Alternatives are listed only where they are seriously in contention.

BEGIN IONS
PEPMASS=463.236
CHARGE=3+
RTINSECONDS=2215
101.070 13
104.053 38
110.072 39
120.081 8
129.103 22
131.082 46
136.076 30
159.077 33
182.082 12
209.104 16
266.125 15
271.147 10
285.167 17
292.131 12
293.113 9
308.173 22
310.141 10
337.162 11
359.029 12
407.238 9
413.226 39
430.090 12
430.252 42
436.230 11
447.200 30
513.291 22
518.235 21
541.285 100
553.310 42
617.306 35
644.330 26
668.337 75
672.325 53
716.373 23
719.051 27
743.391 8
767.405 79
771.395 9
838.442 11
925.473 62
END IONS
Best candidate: RQQQMVVAHQY [99%]
Matched intensity: 57%
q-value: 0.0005
Species: Homo sapiens
Neutral mass: 1386.686 Da
Residues whose order the peaks leave open: R1-Q2
Peaks accounted for: {"101.070": "imm. Q", "104.053": "imm. M", "110.072": "imm. H", "136.076": "imm. Y", "182.082": "y1", "209.104": "internal AH", "266.125": "internal HQ", "271.147": "b4²⁺", "285.167": "b2", "292.131": "y2-H2O", "293.113": "y2-NH3", "308.173": "internal VAH", "310.141": "y2", "337.162": "internal AHQ", "407.238": "internal VVAH", "413.226": "b3", "436.230": "internal VAHQ", "447.200": "y3", "513.291": "a4", "518.235": "y4", "541.285": "b4", "617.306": "y5", "644.330": "a5", "672.325": "b5", "716.373": "y6", "771.395": "b6"}

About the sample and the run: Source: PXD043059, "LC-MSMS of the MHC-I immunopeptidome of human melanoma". This one is from Homo sapiens. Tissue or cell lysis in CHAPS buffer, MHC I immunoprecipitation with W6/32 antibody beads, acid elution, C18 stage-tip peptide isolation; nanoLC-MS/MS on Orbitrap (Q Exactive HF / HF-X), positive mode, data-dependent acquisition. Experimental condition: extract: MHC class I immunoprecipitated peptides. The samples were not digested with a protease.